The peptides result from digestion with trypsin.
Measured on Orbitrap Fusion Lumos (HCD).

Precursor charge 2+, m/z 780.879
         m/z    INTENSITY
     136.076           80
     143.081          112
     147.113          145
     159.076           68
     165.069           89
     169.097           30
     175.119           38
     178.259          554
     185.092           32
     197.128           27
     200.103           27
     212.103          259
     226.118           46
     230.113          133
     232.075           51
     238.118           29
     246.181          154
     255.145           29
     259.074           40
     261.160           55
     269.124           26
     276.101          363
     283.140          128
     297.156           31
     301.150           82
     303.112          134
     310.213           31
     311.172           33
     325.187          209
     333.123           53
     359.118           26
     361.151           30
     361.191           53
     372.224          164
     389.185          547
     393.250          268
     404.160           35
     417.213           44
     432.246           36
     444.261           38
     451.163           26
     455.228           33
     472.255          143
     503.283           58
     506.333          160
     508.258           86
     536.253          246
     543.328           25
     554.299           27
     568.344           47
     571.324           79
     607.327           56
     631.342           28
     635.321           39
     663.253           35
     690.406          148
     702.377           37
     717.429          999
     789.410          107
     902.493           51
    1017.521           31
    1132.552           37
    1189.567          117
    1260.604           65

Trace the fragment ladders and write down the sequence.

For the precursor at m/z 780.879 in charge state 2+, the neutral mass is 1559.743 Da.

Series: y; read from: C-terminus; start: water plus a proton (19.018):
y1 147.113: +128.095 = K
y2 246.181: +99.068 = V
y ion 432.246: +186.065 = a gap that could be W, or A + D, or E + G
y ion 503.283: +71.037 = A
y ion 631.342: +128.059 = Q
y ion 702.377: +71.035 = A
y ion 789.410: +87.033 = S
y ion 902.493: +113.083 = L/I
y ion 1017.521: +115.028 = D
y ion 1132.552: +115.031 = D
y ion 1189.567: +57.015 = G
y ion 1260.604: +71.037 = A
Mass difference, last y ion to MH+: 300.15 = a gap, left open

Reading the b ions from the N-terminus, with a proton (1.007) as the start:
b2 143.081: +142.074 = a mass that would fit A + A
b3 230.113: +87.032 = S
b4 301.150: +71.037 = A

Combined: (142.074 Da)SAAGDDLSAQA(186.065 Da)VK. These steps give only the mass of each gap. Any L could be I.

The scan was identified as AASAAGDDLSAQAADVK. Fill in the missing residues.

142.074 = AA (calculated 142.074)
186.065 = AD (calculated 186.064)
Whole peptide: calculated 1559.743 Da, measured 1559.743.

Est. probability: 0.99
Ion assignments:
y1 147.113
y2 246.181
y4 432.246
y5 503.283
y6 631.342
y7 702.377
y8 789.410
y9 902.493
y10 1017.521
y11 1132.552
y12 1189.567
y13 1260.604
b2 143.081
b3 230.113
b4 301.150
b3-H2O 212.103
b4-H2O 283.140
internal-AAG 200.103
internal-AGDD 359.118